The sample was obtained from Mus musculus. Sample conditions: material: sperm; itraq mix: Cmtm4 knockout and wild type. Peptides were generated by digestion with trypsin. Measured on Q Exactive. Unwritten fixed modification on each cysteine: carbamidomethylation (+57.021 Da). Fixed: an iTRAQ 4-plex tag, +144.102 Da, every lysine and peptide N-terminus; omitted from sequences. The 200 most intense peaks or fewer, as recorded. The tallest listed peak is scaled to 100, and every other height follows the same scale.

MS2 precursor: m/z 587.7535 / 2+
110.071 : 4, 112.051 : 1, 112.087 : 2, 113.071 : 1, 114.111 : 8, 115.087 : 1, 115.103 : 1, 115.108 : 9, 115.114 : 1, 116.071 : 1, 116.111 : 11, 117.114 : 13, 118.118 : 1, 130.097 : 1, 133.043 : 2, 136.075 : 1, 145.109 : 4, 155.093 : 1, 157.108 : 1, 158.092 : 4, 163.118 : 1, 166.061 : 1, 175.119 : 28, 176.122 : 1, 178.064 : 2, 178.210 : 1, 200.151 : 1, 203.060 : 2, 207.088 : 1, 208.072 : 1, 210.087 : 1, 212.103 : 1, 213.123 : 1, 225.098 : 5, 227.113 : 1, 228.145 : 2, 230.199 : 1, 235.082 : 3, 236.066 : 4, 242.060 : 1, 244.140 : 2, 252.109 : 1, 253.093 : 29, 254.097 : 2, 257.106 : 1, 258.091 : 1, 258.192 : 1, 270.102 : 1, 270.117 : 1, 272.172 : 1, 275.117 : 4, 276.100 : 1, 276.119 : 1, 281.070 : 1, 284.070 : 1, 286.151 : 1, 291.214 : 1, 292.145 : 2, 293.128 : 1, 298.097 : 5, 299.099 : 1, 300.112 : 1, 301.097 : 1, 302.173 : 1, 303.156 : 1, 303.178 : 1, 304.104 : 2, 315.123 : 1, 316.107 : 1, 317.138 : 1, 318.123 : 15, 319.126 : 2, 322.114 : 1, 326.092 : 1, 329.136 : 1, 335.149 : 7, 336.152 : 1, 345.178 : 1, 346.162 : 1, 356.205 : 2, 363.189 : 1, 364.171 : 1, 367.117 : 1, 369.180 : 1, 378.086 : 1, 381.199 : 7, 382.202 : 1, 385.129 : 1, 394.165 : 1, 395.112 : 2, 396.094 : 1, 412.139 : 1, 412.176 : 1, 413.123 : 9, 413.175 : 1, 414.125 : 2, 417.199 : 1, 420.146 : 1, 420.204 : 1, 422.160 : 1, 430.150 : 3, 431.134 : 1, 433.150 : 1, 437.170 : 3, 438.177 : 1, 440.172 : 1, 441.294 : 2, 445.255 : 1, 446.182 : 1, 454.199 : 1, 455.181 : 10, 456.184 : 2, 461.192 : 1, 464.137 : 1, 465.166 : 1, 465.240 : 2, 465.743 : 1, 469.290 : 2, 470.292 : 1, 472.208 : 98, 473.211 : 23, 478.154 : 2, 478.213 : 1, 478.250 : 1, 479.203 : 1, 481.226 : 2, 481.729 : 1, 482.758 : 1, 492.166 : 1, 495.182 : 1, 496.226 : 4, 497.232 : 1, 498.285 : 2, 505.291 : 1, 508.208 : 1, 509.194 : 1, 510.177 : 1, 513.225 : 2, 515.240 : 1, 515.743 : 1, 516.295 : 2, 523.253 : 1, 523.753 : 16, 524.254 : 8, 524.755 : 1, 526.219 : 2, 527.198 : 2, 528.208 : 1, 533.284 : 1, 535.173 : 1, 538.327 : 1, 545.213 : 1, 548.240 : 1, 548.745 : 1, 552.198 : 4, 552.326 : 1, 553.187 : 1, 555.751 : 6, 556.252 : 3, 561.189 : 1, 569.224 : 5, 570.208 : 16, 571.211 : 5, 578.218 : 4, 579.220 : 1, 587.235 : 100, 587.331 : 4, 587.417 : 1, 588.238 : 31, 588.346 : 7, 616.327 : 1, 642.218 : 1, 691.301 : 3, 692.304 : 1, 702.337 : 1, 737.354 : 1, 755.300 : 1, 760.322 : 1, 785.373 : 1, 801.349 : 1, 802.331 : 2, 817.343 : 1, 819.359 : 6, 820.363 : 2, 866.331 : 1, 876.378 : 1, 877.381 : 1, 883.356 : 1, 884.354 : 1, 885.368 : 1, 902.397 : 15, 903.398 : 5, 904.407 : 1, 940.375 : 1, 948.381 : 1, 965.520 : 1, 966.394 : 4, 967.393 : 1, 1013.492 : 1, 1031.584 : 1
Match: M(+15.99)QIM(+15.99)CCR, fairly high, 95%
Elemental formula: C41[13C]3H79N14[15N]O14S4
Theoretical neutral mass: 1173.4885 Da
Share of listed intensity explained: 22%
Bonds covered: 6 of 6
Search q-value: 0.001
Order taken from the database: none
Peak labels: 112.09 -> Imm-R-NH3 | 114.11 -> tag reporter | 115.10 -> tag reporter | 115.11 -> tag reporter | 115.11 -> tag reporter | 116.11 -> tag reporter | 117.11 -> tag reporter | 118.12 -> tag reporter isotope | 133.04 -> Imm-C(cam) | 145.11 -> cleaved tag | 157.11 -> y(1)-H2O | 158.09 -> y(1)-NH3 | 175.12 -> y(1) | 176.12 -> y(1) isotope | 292.15 -> b(1) | 317.14 -> y(2)-H2O | 318.12 -> y(2)-NH3 | 319.13 -> y(2)-NH3 isotope | 335.15 -> y(2) | 336.15 -> y(2) isotope | 356.21 -> b(2)-CH4SO | 420.20 -> b(2) | 469.29 -> b(3)-CH4SO | 470.29 -> b(3)-CH4SO isotope | 478.15 -> y(3)-NH3 | 495.18 -> y(3) | 505.29 -> a(3) | 533.28 -> b(3) | 555.75 -> p-CH4SO++ | 556.25 -> p-CH4SO++ isotope | 578.22 -> y(4)-CH4SO | 579.22 -> y(4)-CH4SO isotope | 616.33 -> b(4)-CH4SO | 642.22 -> y(4) | 691.30 -> y(5)-CH4SO | 692.30 -> y(5)-CH4SO isotope | 755.30 -> y(5) | 819.36 -> y(6)-CH4SO | 820.36 -> y(6)-CH4SO isotope | 866.33 -> y(6)-NH3 | 883.36 -> y(6) | 884.35 -> y(6) isotope